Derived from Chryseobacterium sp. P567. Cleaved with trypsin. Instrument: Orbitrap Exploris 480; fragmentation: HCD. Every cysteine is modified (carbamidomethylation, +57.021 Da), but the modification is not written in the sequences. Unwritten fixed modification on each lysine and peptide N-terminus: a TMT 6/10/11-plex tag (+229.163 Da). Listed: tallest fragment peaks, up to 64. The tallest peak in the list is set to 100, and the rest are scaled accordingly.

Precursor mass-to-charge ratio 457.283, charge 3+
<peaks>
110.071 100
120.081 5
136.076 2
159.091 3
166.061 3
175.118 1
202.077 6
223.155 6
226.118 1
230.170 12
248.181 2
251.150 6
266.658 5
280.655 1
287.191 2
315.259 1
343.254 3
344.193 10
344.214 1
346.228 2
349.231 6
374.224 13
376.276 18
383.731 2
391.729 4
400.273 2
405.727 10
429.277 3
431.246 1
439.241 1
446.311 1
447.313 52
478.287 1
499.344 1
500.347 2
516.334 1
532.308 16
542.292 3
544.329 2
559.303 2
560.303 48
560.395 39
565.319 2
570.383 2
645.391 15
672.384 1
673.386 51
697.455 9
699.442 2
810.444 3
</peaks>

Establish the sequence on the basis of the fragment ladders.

Precursor record: m/z 457.283 | charge 3+ | neutral mass 1368.827 Da.

Reading from the C-terminal end, the y series starts at water plus a proton (19.018):
y1 376.276: +357.258 = K(+229.16)
y2 447.313: +71.037 = A
y3 560.395: +113.082 = L/I
y4 697.455: +137.060 = H
Intact peptide (MH+) less the final y ion: 672.38 = a stretch of undetermined residues

b ions read from the N-terminal end; the starting point is a proton (1.007):
b1 287.191: +286.184 = G with the terminal +229.16
b2 374.224: +87.033 = S
b3 560.303: +186.079 = W
b4 673.386: +113.083 = L/I
b5 810.444: +137.058 = H
Interval from the last b ion to the full peptide (MH+ less H2O): 541.38 = a stretch of undetermined residues

The match is the peptide GSWIHLAK. Its calculated mass is 1368.828 Da. Caveat: nothing in these steps tells L from I.

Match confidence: high
Annotated peaks:
110.07: imm(H)
159.09: imm(W)
223.16: int(IH-CO)
230.17: whole tag
251.15: int(IH)
287.19: b1
346.23: a2
349.23: y4++
374.22: b2
376.28: y1
405.73: b5++
447.31: y2
532.31: a3
542.29: b3-H2O
560.30: b3
560.40: y3
645.39: a4
673.39: b4
697.46: y4
810.44: b5